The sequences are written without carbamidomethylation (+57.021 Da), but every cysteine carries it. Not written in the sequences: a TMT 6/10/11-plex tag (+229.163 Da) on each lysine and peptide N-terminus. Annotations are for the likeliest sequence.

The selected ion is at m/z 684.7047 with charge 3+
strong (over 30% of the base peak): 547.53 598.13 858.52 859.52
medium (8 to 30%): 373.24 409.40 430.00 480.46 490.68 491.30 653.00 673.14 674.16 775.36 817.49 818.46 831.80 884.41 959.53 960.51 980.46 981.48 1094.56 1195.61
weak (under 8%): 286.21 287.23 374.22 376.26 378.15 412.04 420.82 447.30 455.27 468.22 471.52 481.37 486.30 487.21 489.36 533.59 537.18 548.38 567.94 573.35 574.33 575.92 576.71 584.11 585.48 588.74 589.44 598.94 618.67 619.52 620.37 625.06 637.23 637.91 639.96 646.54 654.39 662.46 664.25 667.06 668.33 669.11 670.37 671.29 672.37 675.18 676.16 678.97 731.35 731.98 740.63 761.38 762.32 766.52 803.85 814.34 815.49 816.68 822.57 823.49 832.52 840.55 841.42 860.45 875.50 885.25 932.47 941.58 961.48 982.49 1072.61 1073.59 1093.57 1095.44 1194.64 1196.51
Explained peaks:
ion	m/z
y2	286.21
y3	373.24
y4	486.30
y5	573.35
y7	761.38
y8	858.52
y8²⁺	430.00
y9	959.53
y9²⁺	480.46
y10	1072.61
b5	670.37
b6	817.49
b6²⁺	409.40
b7	980.46
b8	1093.57
b8²⁺	547.53
b9	1194.64
b9²⁺	598.13
b15²⁺	884.41
b13-H2O²⁺ or b13-NH3²⁺	775.36
y3 13C	374.22
y4 13C	487.21
y5 13C	574.33
b5 13C	671.29
y7 13C	762.32
y8 13C	859.52
Likeliest peptide: GPASQFYITPSTSLSPR[Methyl]
Est. probability: 0.90
Modifications: methylation on R17 | Calculated mass: 2051.0890 Da | Precursor error: +1.6 ppm | Matched intensity: 56% | Bond coverage: 10 of 16 | Precursor neutral mass: 2051.092 Da

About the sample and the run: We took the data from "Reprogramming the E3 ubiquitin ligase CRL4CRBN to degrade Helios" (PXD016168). Taxon: Homo sapiens. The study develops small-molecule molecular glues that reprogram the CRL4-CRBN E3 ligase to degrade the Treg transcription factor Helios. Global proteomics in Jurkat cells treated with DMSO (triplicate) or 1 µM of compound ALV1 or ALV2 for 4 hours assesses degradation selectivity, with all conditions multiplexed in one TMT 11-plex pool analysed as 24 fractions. Conditions of this sample: run type: fraction series; strain: Jurkat; material: cells; health: T-cell acute lymphoblastic leukemia cell line; time: 4 hours; tmt channels: vehicle (DMSO) x3, ALV1 1 µM, ALV2 1 µM; fraction: 1. The enzyme used for digestion was trypsin. Instrument: Orbitrap Fusion Lumos (fragmentation by CID). MS2 resolution: low (0.5 m/z tolerance).